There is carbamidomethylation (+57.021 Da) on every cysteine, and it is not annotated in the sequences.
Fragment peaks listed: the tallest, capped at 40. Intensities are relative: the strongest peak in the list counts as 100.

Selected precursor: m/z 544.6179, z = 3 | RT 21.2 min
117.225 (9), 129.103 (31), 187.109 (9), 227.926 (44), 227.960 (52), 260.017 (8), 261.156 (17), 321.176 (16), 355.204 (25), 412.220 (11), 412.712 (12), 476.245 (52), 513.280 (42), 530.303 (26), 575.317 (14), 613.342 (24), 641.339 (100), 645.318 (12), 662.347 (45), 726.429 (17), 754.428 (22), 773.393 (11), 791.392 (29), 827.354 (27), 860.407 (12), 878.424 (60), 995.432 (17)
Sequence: LRENQLSESVSQNK
Match confidence: 99%
PTMs: none
Calculated mass: 1630.8275 Da
Precursor error: +2.7 ppm
Explained intensity: 68%
Cleavages seen: 8 of 13
Order taken from the database: L1-N4, S11-Q12, N13-K14
Identified fragments:
ion	m/z
y1-H2O	129.103
int SV	187.109
y2	261.156
b5++	321.176
y4	476.245
b4	513.280
y5	575.317
a5	613.342
b5	641.339
y6-NH3	645.318
y6	662.347
a6	726.429
b6	754.428
y7	791.392
y8-H2O	860.407
y8	878.424

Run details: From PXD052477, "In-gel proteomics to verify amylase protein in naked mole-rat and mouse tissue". Organisms in this study: Mus musculus and Heterocephalus glaber. Conditions of this sample: extract: in-gel tryptic digest. enzyme=trypsin. MS/MS on Orbitrap Exploris 480, fragmentation by HCD.